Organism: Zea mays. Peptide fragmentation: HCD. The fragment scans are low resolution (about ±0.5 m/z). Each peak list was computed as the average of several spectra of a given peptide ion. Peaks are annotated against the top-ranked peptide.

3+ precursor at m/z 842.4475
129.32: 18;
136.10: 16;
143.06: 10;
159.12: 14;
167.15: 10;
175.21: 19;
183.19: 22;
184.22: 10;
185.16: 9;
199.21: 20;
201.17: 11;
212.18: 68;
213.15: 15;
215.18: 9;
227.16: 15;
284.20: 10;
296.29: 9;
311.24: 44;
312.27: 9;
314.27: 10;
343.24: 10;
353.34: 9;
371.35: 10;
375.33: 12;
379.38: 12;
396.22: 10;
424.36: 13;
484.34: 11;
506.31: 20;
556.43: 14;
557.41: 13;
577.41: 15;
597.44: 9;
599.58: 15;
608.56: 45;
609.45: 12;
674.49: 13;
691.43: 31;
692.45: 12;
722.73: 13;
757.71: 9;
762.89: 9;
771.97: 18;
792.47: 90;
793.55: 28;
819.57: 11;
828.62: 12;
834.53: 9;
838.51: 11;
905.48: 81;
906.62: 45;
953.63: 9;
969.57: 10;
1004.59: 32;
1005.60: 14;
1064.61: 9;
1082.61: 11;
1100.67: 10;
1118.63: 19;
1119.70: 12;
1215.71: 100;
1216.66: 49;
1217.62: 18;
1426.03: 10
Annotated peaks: y1 175.21, y3 375.33, y4 506.31, y5 577.41, y6 691.43, y7 792.47, y8 905.48, y9 1004.59, y10 1118.63, y11 1215.71, y11^2 608.56, y15^2 828.62, b2 227.16, b3 314.27, b5 484.34, b6 597.44, b11 1100.67, b12^2 599.58, y15-H2O^2 819.57, b3-H2O 296.29, b10-H2O 953.63, b11-H2O 1082.61, a2 199.21, y6 13C 692.45, y7 13C 793.55, y8 13C 906.62, y9 13C 1005.60, y10 13C 1119.70, y11 13C 1216.66
Candidate: IISLGIGDTTEPIPNVITNAMAER (99%)
PTMs: none
Calculated mass: 2524.3207 Da
Intensity explained: 60%
Bond coverage: 17 of 23